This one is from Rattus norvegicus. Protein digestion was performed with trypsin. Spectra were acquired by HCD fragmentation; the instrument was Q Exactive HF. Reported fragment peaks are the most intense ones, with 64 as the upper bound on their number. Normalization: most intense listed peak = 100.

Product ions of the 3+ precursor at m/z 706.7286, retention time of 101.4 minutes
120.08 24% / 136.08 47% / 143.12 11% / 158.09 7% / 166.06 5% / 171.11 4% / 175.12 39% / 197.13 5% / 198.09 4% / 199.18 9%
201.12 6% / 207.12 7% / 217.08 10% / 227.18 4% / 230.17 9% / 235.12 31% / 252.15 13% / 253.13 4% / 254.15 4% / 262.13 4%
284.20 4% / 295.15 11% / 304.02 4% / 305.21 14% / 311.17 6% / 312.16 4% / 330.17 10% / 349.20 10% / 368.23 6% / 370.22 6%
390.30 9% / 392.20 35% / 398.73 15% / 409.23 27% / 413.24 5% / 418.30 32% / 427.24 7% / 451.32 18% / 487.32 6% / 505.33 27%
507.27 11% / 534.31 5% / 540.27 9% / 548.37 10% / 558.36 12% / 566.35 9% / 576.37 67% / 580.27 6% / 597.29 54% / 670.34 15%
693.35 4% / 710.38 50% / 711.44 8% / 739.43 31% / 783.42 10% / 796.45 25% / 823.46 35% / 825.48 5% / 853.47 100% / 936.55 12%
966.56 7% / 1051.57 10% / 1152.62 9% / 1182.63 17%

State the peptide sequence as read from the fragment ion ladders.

Precursor m/z = 706.7286, charge = 3+, neutral mass = 2117.164 Da.

y series read C-terminus first; origin at water plus a proton (19.018):
y1 175.12: +156.10 = R
y3 409.23: +234.11 = possibly A + Y, or F + S, or H + P (order not shown)
y4 540.27: +131.04 = M
y5 597.29: +57.02 = G
y6 710.38: +113.09 = L/I
y7 823.46: +113.08 = L/I
y8 936.55: +113.09 = L/I
y9 1051.57: +115.02 = D
y10 1152.62: +101.05 = T
Subtract the last y ion from the whole peptide (MH+): 965.55 = a stretch that the mass alone does not identify

The b ladder begins at 1.007 (a proton) and is read from the N-terminus:
b1 418.30: +417.29 = L/I with the terminal +304.21
b2 505.33: +87.03 = S
b3 576.37: +71.04 = A
b4 739.43: +163.06 = Y
b5 796.45: +57.02 = G
b6 853.47: +57.02 = G
b7 966.56: +113.09 = L/I
b9 1182.63: +216.07 = possibly D + T, or E + S (order not shown)

Sequence with mass gaps: (tmtpro)-LSAYGGLTDLLLGM(234.11 Da)R. L stands for leucine or isoleucine, which have the same mass.

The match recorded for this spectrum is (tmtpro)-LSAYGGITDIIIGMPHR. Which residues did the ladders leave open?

PH weighs 234.112, for the gap of 234.11.
Peptide mass: 2117.163 Da (calculated).

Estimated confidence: almost certain
Ion assignments:
- y1, 175.12
- y3, 409.23
- y4, 540.27
- y5, 597.29
- y6, 710.38
- y7, 823.46
- y8, 936.55
- y9, 1051.57
- y10, 1152.62
- b1, 418.30
- b2, 505.33
- b3, 576.37
- b4, 739.43
- b5, 796.45
- b6, 853.47
- b7, 966.56
- b9, 1182.63
- y1-NH3, 158.09
- y2-NH3, 295.15
- y3-NH3, 392.20
- y5-NH3, 580.27
- y6-NH3, 693.35
- b2-H2O, 487.32
- b3-H2O, 558.36
- a1, 390.30
- a3, 548.37
- a4, 711.44
- a6, 825.48
- internal GI-CO, 143.12
- internal GI, 171.11
- internal II-CO, 199.18
- internal PH-CO, 207.12
- internal TD, 217.08
- internal II, 227.18
- internal PH, 235.12
- internal IIG, 284.20
- internal ITD-H2O, 312.16
- internal ITD, 330.17
- imm. Y, 136.08
- cleaved tag, 305.21